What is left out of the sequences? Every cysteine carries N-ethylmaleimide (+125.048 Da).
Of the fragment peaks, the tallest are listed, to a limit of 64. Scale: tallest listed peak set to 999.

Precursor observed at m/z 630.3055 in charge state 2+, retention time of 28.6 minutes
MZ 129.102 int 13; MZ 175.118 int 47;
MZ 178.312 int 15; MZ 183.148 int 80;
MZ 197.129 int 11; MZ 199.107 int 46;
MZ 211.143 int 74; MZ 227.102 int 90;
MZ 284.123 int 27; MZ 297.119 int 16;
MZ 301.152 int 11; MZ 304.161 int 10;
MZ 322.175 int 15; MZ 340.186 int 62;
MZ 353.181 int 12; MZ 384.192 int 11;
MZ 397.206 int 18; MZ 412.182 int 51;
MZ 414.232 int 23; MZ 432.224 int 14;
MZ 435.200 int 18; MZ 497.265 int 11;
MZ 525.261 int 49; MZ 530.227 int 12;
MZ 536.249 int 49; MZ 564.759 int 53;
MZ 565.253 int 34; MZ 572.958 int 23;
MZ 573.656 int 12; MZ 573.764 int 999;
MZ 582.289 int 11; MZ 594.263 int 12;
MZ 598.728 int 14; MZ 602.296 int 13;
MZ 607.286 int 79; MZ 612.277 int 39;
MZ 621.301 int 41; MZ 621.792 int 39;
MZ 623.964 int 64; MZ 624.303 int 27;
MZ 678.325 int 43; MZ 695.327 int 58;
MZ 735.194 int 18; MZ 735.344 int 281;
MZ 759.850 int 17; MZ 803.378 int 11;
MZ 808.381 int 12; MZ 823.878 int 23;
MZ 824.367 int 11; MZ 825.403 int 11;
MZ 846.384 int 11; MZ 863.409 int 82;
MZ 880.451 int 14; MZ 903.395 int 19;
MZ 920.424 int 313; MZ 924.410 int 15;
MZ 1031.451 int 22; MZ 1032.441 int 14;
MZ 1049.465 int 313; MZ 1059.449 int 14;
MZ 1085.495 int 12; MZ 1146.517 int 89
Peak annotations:
175.118 y1
183.148 a2
199.107 internal PE-CO
211.143 b2
227.102 internal PE
284.123 internal PEG
301.152 internal GAAT
304.161 y2
322.175 b3-H2O
340.186 b3
397.206 b4
412.182 internal PEGQ
435.200 y3
525.261 b5
536.249 y4
564.759 y11-H2O^2
565.253 b6-NH3
573.764 y11^2
582.289 b6
607.286 y5
621.301 prec-H2O^2
621.792 prec-NH3^2
678.325 y6
735.344 y7
808.381 b9-NH3
825.403 b9
846.384 y8-NH3
863.409 y8
903.395 y9-NH3
920.424 y9
1031.451 y10-H2O
1032.441 y10-NH3
1049.465 y10
1085.495 b11
1146.517 y11
Candidate peptides:
1. LPEGQGAATMER (confidence 99%)
Modifications: none | Elemental formula: C51H86N16O19S | Calculated monoisotopic mass: 1258.5976 Da | Backbone bonds with an ion: 11 of 11 | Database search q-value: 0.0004 | Precursor neutral mass: 1258.596 Da | Residues the ladder does not order: none

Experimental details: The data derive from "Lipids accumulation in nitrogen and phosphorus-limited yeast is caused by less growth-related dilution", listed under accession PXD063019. Species listed for the study: Yarrowia lipolytica and Rhodotorula toruloides. Recorded for this sample: strain: IFO0880; material: cells; method: label-free data-dependent acquisition, Orbitrap Fusion Lumos. Peptides were produced with trypsin as the protease. These are HCD spectra.